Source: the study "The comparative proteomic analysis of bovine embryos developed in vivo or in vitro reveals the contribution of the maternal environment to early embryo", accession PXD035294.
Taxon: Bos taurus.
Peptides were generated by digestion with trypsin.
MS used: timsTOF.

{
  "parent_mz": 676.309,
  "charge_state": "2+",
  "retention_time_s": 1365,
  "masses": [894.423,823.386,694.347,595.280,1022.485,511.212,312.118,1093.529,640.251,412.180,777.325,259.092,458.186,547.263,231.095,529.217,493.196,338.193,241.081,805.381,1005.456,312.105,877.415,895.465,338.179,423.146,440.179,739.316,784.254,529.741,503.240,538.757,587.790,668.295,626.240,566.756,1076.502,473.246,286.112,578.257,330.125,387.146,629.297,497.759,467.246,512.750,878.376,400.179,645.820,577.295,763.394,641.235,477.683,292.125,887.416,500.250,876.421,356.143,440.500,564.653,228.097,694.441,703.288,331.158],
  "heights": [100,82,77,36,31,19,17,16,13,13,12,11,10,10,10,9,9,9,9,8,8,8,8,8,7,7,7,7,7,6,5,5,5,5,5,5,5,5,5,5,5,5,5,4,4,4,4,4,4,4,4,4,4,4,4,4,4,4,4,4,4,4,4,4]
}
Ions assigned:
a2+ 231.095
b2-H2O+ 241.081
b2+ 259.092
internal-QY 292.125
b3-H2O+ 312.118
b3+ 330.125
y2+ 338.179
internal-EAQA 400.179
b4-H2O+ 440.179
b4+ 458.186
y8-NH3++ 503.240
b5-H2O+ 511.212
b5+ 529.217
y9-NH3++ 538.757
y9++ 547.263
y4-NH3+ 578.257
y4+ 595.280
b6-H2O+ 640.251
b6-NH3+ 641.235
y5+ 694.347
b7-H2O+ 739.316
y6-H2O+ 805.381
y6+ 823.386
y7-H2O+ 876.421
y7+ 894.423
y8-NH3+ 1005.456
y8+ 1022.485
y9-NH3+ 1076.502
y9+ 1093.529
First choice: EEAQAEVEQYR
Conf.: almost certain
Molecular formula: C56H86N16O23 | Share of listed intensity explained: 73% | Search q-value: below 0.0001 | Source protein: V-type proton ATPase subunit G 1 (ATP6V1G1, P79251) | Measured neutral mass: 1350.603 Da | Stretches of unproven order: E8-Q9, Y10-R11